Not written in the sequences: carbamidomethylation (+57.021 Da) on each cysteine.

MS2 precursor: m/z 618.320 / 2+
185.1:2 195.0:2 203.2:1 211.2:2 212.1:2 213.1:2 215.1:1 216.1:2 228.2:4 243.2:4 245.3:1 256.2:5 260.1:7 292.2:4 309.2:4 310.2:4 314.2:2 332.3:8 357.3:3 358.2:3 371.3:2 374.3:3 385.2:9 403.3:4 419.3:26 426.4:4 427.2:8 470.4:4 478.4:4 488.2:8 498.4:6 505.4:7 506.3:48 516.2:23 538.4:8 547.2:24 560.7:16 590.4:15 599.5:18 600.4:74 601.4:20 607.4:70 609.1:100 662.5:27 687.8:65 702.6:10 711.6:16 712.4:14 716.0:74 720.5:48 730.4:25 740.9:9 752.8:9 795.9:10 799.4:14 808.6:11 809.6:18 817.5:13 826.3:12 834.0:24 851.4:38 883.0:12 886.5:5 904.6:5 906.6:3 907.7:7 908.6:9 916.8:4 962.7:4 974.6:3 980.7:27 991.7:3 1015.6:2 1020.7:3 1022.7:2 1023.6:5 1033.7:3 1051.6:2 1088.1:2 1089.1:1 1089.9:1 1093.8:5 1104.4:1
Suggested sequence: AAIEMLTSSFR(+10) (high)
Modifications: a heavy SILAC label on R11; Molecular formula: C47[13C]6H88N10[15N]4O17S; Theoretical neutral mass: 1234.6255 Da; Explained intensity: 45%; Bonds covered: 9 of 10; Protein: Glucose-6-phosphate isomerase (pgi, A6QFH3); Residues: 90-100; Organism: Staphylococcus aureus; Precursor neutral mass: 1234.625 Da; Order not fixed by the main ion series: none
Fragment ions: y1 185.1, y2 332.3, y3 419.3, y4 506.3, y5 607.4, y6 720.5, y7 851.4, y7++ 426.4, y8 980.7, y9 1093.8, b3 256.2, b4 385.2, b5 516.2, b7 730.4, b8 817.5, b9 904.6, b10 1051.6, y2-H2O 314.2, b5-H2O 498.4, b8-H2O 799.4, b9-H2O 886.5, b10-H2O 1033.7, a3 228.2, a4 357.3, a10 1023.6, precursor-H2O++ 609.1

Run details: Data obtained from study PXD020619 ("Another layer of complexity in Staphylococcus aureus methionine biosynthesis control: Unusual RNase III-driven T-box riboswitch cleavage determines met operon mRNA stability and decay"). Organism(s): Staphylococcus aureus subsp. aureus str. Newman. Sample details: strain: Newman; material: cells; medium: chemically defined medium without methionine; treatment: methionine addition after methionine deprivation; dose: 10 mM methionine. Proteolysis: trypsin. The fragment scans are low resolution (about ±0.5 m/z).